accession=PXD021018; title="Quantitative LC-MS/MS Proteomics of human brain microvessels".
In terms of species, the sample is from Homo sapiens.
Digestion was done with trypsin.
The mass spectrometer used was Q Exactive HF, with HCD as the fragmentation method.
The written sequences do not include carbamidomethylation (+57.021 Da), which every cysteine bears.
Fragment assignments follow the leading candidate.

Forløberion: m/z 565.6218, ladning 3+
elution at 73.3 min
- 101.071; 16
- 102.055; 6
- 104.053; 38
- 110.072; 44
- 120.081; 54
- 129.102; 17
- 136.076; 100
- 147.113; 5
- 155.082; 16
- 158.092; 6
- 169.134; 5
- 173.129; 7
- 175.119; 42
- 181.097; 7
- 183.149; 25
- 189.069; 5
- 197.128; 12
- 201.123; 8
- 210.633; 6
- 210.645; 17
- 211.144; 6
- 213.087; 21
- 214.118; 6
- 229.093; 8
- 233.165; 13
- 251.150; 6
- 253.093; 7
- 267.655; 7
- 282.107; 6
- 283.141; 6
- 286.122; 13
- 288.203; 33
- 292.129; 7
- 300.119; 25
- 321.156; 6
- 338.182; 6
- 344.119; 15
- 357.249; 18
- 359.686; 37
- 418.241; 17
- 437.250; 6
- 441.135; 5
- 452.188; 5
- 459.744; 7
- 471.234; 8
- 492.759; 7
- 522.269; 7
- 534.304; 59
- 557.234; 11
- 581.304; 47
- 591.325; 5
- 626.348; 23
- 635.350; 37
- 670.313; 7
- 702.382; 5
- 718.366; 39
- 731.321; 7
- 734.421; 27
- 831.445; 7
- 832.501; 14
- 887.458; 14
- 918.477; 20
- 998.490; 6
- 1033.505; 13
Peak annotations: immonium Y 136.076; y4 534.304; y1 175.119; y5 635.350; y6 734.421; immonium Q 101.071; internal-NND 344.119; b5 557.234; b6 670.313; y4(2+) 267.655; y1-NH3 158.092; b2 214.118; y3 437.250; y2 338.182; y2-NH3 321.156
Suggested sequence: VNNNDIYQVTPVYR 99%
Elemental formula: C75H115N21O24
Precursor mass error: +0.7 ppm
Intensity explained: 33%
Bonds covered: 9 of 13
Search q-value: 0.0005
Protein: Tubulointerstitial nephritis antigen-like (TINAGL1, Q9GZM7)
Residues: 332-345
Measured neutral mass: 1693.844 Da
Peptide ends: one end was not made by the enzyme